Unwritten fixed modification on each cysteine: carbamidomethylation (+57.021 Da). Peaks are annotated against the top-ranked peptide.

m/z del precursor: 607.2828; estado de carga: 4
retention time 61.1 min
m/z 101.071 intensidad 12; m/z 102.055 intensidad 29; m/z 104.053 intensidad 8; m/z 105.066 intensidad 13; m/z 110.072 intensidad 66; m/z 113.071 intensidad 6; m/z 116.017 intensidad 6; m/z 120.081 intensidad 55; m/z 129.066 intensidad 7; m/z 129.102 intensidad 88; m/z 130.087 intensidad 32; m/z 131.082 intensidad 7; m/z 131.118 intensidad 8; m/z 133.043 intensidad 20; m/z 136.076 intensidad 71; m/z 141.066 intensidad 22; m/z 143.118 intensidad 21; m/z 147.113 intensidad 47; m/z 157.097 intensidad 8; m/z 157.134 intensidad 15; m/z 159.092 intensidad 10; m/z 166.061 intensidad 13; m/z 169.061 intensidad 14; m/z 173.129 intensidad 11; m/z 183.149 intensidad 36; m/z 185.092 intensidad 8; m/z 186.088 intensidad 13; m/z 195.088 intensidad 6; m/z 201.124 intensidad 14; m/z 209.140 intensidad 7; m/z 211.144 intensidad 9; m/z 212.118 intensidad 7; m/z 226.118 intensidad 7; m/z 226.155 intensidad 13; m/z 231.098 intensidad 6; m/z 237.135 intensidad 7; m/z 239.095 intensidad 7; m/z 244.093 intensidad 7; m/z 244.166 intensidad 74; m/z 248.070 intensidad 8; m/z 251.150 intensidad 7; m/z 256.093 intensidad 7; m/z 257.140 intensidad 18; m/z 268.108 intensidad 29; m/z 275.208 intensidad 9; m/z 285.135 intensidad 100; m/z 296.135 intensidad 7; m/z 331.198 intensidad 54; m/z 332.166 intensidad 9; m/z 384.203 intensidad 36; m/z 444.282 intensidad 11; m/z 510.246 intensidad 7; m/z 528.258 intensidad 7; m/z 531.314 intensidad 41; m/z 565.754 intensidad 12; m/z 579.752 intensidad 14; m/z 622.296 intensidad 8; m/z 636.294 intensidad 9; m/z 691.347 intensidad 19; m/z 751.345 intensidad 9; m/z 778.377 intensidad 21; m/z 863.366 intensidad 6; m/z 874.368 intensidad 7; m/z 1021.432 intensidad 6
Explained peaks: 147.113 is y1 +K | 244.166 is y2 +P | 331.198 is y3 +S | 444.282 is y4 +I | 531.314 is y5 +S | 691.347 is y6 +C | 778.377 is y7 +S | 285.135 is b2 +FH | 384.203 is b3 +V | 528.258 is b5 +GS | 863.366 is b8 +YGD | 1021.432 is b10 +TG | 579.752 is b11^2 +H | 636.294 is b12^2 +L | 129.102 is y1-18 | 130.087 is y1-17 | 226.155 is y2-18 | 157.097 is y3-18^2 | 510.246 is b5-18 | 751.345 is b14-18^2 | 257.140 is a2 | 173.129 is internal-SI-28 | 185.092 is internal-SP | 195.088 is internal-GH | 201.124 is internal-SI | 209.140 is internal-HV-28 | 231.098 is internal-TE | 237.135 is internal-HV | 248.070 is internal-SC | 251.150 is internal-HL | 296.135 is internal-TGH | 102.055 is imm E | 110.072 is imm H | 120.081 is imm F | 133.043 is imm C(cam) | 136.076 is imm Y
Sequence: FHVGSYGDTGHLFTESCSISPK
Reliability: 99%
Chemical formula: C107H156N28O35S
Precursor error: +0.5 ppm
Share of listed intensity explained: 74%
Backbone bonds with an ion: 14 of 21
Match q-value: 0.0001
Protein's organism: Mus musculus

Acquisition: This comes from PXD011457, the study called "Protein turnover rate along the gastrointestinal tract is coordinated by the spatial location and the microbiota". The sample was taken from Mus musculus. The sample: fraction: SAX fraction pH 3. Digestion protease: trypsin. Method used for fragmentation: HCD.